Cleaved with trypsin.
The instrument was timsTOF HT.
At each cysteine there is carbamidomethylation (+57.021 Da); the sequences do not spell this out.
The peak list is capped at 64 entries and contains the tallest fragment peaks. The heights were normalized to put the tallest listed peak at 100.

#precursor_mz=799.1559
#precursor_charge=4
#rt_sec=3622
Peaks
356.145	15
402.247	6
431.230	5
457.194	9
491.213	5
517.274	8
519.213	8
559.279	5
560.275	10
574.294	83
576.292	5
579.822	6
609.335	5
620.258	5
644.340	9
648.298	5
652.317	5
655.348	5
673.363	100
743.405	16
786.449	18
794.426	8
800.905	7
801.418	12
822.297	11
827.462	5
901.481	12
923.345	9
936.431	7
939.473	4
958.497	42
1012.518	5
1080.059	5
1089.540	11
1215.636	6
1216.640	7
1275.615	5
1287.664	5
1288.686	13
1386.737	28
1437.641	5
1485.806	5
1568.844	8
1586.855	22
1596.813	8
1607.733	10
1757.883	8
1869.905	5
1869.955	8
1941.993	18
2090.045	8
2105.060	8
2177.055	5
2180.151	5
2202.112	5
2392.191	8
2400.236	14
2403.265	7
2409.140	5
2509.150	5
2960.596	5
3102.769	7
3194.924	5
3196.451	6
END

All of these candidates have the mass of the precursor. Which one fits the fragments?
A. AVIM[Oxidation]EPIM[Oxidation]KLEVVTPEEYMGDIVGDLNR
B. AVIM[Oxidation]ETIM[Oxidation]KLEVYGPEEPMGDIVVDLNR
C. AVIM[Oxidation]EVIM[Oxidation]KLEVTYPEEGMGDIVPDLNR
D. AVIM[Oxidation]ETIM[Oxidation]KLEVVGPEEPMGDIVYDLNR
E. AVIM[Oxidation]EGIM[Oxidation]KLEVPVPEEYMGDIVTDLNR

Choice A, AVIM[Oxidation]EPIM[Oxidation]KLEVVTPEEYMGDIVGDLNR. Totals of matched b and y ions: 20 for A, 4 for B, 4 for C, 4 for D and 4 for E.

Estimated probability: 0.99
Annotation:
ion	m/z
int. PEE	356.145
y3	402.247
b4	431.230
int. TPEE	457.194
y4	517.274
int. PEEY	519.213
b5	560.275
y5	574.294
b10(2+)	579.822
b11(2+)	644.340
y6-H2O	655.348
y6	673.363
b13(2+)	743.405
y7	786.449
y8	901.481
y9	958.497
y10	1089.540
b11	1287.664
b12	1386.737
b13	1485.806
b14-H2O	1568.844
b14	1586.855
y14	1607.733
b17	1941.993
b18	2105.060